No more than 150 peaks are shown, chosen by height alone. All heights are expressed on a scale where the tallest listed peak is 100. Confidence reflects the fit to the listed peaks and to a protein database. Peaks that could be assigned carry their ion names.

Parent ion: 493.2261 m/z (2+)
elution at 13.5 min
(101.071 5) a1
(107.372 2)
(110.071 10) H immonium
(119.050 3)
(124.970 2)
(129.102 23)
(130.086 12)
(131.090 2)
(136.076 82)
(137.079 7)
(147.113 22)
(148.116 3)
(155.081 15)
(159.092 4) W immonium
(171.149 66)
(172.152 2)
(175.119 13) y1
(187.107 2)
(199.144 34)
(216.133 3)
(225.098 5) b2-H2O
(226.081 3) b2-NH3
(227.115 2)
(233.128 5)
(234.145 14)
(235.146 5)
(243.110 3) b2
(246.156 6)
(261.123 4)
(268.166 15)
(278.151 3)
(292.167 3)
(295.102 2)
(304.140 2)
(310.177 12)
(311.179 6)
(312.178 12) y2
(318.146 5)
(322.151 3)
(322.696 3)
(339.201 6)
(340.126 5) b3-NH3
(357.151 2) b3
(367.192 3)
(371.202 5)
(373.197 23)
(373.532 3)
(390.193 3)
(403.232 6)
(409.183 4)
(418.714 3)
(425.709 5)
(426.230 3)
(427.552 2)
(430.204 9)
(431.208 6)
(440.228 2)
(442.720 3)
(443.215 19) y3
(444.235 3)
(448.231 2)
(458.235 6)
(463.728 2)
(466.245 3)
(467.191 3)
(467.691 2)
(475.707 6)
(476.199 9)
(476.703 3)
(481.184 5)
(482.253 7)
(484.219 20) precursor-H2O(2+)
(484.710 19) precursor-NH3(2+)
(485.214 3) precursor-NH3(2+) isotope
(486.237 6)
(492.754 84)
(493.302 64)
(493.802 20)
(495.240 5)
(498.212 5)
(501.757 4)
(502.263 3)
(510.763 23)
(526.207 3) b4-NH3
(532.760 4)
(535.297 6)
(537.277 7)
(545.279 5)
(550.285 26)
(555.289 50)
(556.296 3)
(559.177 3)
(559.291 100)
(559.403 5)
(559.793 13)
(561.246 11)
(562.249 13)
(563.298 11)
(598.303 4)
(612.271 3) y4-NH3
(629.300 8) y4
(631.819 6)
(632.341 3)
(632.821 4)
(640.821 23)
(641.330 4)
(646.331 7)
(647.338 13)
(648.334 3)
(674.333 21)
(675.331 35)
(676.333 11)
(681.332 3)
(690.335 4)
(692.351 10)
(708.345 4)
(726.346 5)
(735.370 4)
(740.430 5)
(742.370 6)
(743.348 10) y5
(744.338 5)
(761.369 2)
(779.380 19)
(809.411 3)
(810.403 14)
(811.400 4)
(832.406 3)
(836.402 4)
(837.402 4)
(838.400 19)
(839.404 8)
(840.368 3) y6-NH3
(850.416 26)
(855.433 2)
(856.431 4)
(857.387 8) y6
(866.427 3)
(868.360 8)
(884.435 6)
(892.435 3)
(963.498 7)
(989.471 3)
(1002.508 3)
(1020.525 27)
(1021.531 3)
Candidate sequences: {"QNNWMHR": "fairly confident"}
Molecular formula: C41H60N16O11S | Calculated monoisotopic mass: 984.4348 Da | Precursor error: +2.9 ppm | Share of listed intensity explained: 11% | Protein: Amidophosphoribosyltransferase (Celly_1248, F0RGP7) | Residues: 141-147 | Order not fixed by the main ion series: none

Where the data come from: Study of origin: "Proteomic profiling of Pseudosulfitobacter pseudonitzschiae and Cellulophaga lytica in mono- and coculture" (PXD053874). Species in the dataset: Cellulophaga lytica and Pseudosulfitobacter pseudonitzschiae. Conditions of this sample: material: cells from agar colonies; medium: RMAR agar (1.2% agar). Digestion: trypsin. Fragment spectra were generated by HCD and measured on Orbitrap Exploris 480.